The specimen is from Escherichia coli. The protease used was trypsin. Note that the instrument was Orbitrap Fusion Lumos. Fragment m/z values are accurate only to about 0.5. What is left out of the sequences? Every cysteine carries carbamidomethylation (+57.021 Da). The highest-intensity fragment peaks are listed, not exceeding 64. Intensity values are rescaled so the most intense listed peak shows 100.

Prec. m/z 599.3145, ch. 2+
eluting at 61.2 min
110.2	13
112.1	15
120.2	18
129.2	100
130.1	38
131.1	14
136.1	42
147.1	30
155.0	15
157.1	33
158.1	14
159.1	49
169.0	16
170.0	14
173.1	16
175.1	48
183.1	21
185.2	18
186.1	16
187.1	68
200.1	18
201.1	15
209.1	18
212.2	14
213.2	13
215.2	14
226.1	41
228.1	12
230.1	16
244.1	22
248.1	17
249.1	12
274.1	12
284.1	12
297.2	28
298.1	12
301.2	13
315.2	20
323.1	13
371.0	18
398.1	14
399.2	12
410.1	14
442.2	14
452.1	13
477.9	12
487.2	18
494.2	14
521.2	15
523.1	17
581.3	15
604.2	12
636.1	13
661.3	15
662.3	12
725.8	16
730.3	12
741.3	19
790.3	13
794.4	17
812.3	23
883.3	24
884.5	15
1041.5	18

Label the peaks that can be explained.
y(1) (147.1) | y(2) (248.1) | y(5) (604.2) | y(6) (741.3) | y(7) (812.3) | y(8) (883.3) | y(8) 2+ (442.2) | y(9) 2+ (477.9) | y(10) (1041.5) | y(10) 2+ (521.2) | b(1) (157.1) | b(2) (244.1) | b(3) (315.2) | y(2)-H2O (230.1) | y(7)-H2O (794.4) | b(2)-H2O (226.1) | b(3)-H2O (297.2) | a(1) or y(1)-H2O (129.2) | y(8) isotope (884.5)

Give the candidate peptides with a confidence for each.
(+43.01)-ISAAAHNELTK
Estimated confidence: good
Lower-ranked matches: none in contention

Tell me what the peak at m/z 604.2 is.
The ion at m/z 604.2 is y(5), corresponding to the last 5 residues (NELTK), charge 1+.